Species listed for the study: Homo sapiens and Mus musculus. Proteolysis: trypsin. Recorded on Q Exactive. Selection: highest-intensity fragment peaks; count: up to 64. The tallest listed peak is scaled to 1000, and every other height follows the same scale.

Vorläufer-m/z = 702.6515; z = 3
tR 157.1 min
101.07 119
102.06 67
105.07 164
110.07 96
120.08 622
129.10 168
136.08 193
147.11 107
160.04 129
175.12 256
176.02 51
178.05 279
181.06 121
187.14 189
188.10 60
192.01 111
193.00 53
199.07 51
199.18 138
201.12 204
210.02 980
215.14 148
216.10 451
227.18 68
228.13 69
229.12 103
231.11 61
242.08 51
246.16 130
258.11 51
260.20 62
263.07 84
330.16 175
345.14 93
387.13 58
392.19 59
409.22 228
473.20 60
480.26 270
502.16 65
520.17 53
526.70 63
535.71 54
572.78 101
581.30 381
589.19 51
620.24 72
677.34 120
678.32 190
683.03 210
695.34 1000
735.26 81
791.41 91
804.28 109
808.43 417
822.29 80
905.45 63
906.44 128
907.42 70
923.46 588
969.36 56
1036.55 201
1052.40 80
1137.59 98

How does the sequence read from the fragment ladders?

Converting the precursor at m/z 702.6515 (3+) to neutral mass gives 2104.933 Da.

y ladder, starting at 19.018 for water plus a proton, read from the C-terminus:
y1 175.12: +156.10 = R
y2 246.16: +71.04 = A
y3 409.22: +163.06 = Y
y4 480.26: +71.04 = A
y5 581.30: +101.04 = T
y6 695.34: +114.04 = N
y7 808.43: +113.09 = L/I
y8 923.46: +115.03 = D
y9 1036.55: +113.09 = L/I
y10 1137.59: +101.04 = T
The whole peptide (MH+) lies 968.35 above the last y ion, matching unidentified residues

In the b series, reading runs from the N-terminus and begins at a proton (1.007):
b2 216.10: +215.09 = maybe N + T, or Q + S; order not shown
b3 345.14: +129.04 = E
b4 473.20: +128.06 = Q
b5 620.24: +147.04 = M(+15.99)
b6 735.26: +115.02 = D
b7 822.29: +87.03 = S
b8 969.36: +147.07 = F

Combined: (215.09 Da)EQM[Oxidation]DSFTLDLNTAYAR. These steps give only the mass of each gap. Each L may be isoleucine.

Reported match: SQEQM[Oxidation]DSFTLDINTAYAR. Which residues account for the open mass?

SQ accounts for the 215.09 gap (calc. 215.091).
The peptide's calculated mass is 2104.937 Da.

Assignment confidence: confident, 99%
Annotation:
m/z 175.12: y1
m/z 246.16: y2
m/z 409.22: y3
m/z 480.26: y4
m/z 581.30: y5
m/z 695.34: y6
m/z 808.43: y7
m/z 923.46: y8
m/z 1036.55: y9
m/z 1137.59: y10
m/z 216.10: b2
m/z 345.14: b3
m/z 473.20: b4
m/z 620.24: b5
m/z 735.26: b6
m/z 822.29: b7
m/z 969.36: b8
m/z 392.19: y3-NH3
m/z 677.34: y6-H2O
m/z 678.32: y6-NH3
m/z 791.41: y7-NH3
m/z 905.45: y8-H2O
m/z 906.44: y8-NH3
m/z 199.07: b2-NH3
m/z 804.28: b7-H2O
m/z 1052.40: b9-H2O
m/z 188.10: a2
m/z 187.14: TL-CO internal
m/z 201.12: LD-CO internal
m/z 215.14: TL internal
m/z 228.13: IN internal
m/z 229.12: LD internal
m/z 258.11: QE internal
m/z 263.07: M[Oxidation]D internal
m/z 330.16: TLD internal
m/z 520.17: EQM[Oxidation]D internal
m/z 101.07: immonium Q
m/z 102.06: immonium E
m/z 120.08: immonium F
m/z 136.08: immonium Y